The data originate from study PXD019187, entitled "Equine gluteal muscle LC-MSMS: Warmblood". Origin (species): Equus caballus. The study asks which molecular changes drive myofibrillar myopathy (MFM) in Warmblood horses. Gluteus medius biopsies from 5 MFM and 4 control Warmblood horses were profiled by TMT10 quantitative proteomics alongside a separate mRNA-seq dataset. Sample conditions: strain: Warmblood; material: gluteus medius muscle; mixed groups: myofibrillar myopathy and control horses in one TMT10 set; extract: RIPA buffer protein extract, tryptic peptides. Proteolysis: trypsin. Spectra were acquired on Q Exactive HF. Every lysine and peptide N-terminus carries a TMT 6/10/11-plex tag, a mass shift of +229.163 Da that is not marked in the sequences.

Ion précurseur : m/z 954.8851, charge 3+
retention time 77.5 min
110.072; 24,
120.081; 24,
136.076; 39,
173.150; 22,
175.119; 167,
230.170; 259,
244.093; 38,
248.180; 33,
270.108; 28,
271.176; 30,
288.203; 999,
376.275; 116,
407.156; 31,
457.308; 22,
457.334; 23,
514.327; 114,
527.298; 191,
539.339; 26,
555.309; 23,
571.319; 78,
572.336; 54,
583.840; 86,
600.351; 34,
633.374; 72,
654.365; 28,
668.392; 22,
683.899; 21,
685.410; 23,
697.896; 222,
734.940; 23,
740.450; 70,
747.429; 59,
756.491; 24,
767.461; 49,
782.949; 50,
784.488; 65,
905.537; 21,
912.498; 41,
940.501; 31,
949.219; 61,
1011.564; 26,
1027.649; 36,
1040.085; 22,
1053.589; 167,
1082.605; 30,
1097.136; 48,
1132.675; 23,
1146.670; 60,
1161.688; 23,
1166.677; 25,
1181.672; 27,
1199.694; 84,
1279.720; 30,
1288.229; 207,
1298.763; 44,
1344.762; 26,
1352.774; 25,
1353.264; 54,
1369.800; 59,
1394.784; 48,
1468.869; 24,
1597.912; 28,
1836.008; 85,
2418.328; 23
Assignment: ARDIVPGDIVEVAVGDKVPADIR
Est. probability: 70%
Alternative assignments: ARDIVPGDIVEVAVGDKVPADLR, probability 30%
The I/L forms fit the peaks equally well.
Fragment ions for the leading candidate:
175.12 y1
288.20 y2
571.32 y5
1027.65 y7
514.33 y7(2+)
1199.69 y9
600.35 y9(2+)
1298.76 y10
1369.80 y11
1468.87 y12
734.94 y12(2+)
1597.91 y13
905.54 y15(2+)
1040.09 y18(2+)
457.31 b2
572.34 b3
784.49 b5
1053.59 b8
527.30 b8(2+)
1166.68 b9
583.84 b9(2+)
633.37 b10(2+)
1394.78 b11
697.90 b11(2+)
747.43 b12(2+)
782.95 b13(2+)
1836.01 b16
1097.14 b17(2+)
1146.67 b18(2+)
1288.23 b21(2+)
1344.76 b22(2+)
271.18 y2-NH3
1352.77 y11-NH3
555.31 b3-NH3
668.39 b4-NH3
767.46 b5-NH3
1279.72 b21-NH3(2+)
756.49 a5
949.22 parent-NH3(3+)
270.11 internal-PGD
457.33 internal-KV
230.17 whole tag